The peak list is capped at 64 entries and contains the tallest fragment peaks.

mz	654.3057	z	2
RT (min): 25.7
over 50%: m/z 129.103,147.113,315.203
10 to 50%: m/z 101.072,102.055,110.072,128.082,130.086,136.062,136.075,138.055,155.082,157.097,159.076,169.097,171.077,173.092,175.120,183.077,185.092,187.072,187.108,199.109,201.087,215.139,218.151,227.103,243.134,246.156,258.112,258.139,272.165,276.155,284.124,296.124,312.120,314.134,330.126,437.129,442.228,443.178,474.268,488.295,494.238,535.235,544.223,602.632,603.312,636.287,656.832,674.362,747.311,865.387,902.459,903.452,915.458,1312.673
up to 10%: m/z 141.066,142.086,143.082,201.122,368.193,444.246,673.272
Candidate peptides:
1) EAELTQTGSDEK, secure, 99%
Mods: none
Elemental formula: C52H86N14O25
Monoisotopic mass: 1306.5889 Da
Intensity explained: 38%
Cleavages seen: 7 of 11
Species: Caenorhabditis elegans
Order not fixed by the main ion series: E1-A2, T5-Q6, G8-D10
Ions assigned:
y1+ 147.113
y2+ 276.155
y5+ 535.235
y6+ 636.287
y8+ 865.387
b2+ 201.087
b3+ 330.126
y1-H2O+ 129.103
y1-NH3+ 130.086
y7-NH3+ 747.311
b2-H2O+ 183.077
b3-H2O+ 312.120
a1+ 102.055
a2+ 173.092
internal LTQT 444.246
imm Q 101.072

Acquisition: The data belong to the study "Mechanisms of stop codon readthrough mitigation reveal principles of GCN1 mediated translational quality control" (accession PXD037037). Species listed for the study: Caenorhabditis elegans and Homo sapiens. The digestion used trypsin. Acquisition details: instrument Q Exactive HF, fragmentation HCD.